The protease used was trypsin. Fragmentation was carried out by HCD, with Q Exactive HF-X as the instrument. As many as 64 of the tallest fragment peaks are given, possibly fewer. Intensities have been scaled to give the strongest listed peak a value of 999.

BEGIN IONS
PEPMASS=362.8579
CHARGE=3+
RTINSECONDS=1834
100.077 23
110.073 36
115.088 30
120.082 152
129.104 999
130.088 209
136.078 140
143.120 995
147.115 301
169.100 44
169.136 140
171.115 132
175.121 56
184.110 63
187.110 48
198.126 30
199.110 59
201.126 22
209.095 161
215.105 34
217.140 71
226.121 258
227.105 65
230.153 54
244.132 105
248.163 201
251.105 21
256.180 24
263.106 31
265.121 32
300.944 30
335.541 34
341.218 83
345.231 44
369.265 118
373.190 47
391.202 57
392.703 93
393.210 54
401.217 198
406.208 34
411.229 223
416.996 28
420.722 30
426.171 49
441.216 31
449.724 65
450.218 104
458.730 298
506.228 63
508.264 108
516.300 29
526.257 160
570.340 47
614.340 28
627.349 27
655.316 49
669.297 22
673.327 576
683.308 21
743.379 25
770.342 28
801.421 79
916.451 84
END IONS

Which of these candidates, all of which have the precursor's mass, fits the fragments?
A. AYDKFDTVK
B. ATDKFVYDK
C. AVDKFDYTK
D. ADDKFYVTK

Answer: C
Matched ions (b and y): 2 for A, 2 for B, 11 for C and 3 for D.

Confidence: 99%
Peak labels: 120.082 F immonium | 129.104 y1-H2O | 130.088 y1-NH3 | 136.078 Y immonium | 143.120 a2 | 147.115 y1 | 171.115 b2 | 187.110 int VD-CO | 199.110 b4-NH3++ | 215.105 int VD | 230.153 y2-H2O | 244.132 int DK | 248.163 y2 | 263.106 int FD | 265.121 int YT | 391.202 int DKF | 392.703 y6-NH3++ | 401.217 y6++ | 411.229 y3 | 426.171 int FDY | 449.724 y7-H2O++ | 450.218 y7-NH3++ | 458.730 y7++ | 506.228 int DKFD | 508.264 y8++ | 526.257 y4 | 655.316 y5-H2O | 673.327 y5 | 801.421 y6 | 916.451 y7